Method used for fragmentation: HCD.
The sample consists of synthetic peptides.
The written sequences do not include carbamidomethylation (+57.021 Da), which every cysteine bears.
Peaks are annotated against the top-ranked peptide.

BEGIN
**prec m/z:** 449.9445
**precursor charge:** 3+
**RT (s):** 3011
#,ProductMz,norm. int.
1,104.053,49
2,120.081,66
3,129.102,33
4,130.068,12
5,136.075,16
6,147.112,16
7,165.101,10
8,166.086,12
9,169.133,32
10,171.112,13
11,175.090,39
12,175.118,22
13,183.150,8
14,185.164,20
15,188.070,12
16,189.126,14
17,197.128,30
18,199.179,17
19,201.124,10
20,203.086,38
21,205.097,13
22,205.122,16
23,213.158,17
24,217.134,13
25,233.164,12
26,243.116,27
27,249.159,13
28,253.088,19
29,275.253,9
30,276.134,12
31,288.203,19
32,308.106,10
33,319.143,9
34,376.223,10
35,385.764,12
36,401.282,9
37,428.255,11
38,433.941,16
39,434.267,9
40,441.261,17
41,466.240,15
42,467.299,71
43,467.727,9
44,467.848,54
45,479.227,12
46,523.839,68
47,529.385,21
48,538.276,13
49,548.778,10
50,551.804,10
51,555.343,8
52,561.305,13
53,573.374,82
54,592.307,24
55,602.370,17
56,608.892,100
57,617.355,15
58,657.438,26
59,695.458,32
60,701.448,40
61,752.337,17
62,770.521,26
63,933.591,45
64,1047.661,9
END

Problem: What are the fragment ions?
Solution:
608.892 y10^2
573.374 y9^2
467.299 y7^2
523.839 y8^2
104.053 immonium M
933.591 y7
175.090 a2
203.086 b2
770.521 y6
657.438 y5
175.118 y1
529.385 y4
185.164 VI-CO internal
288.203 y2
213.158 VI internal
136.075 immonium Y
171.112 AV internal
385.764 y6^2
376.223 VIY internal
401.282 y3

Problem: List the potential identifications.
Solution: {"MAVIYLQKLLR": "99%"}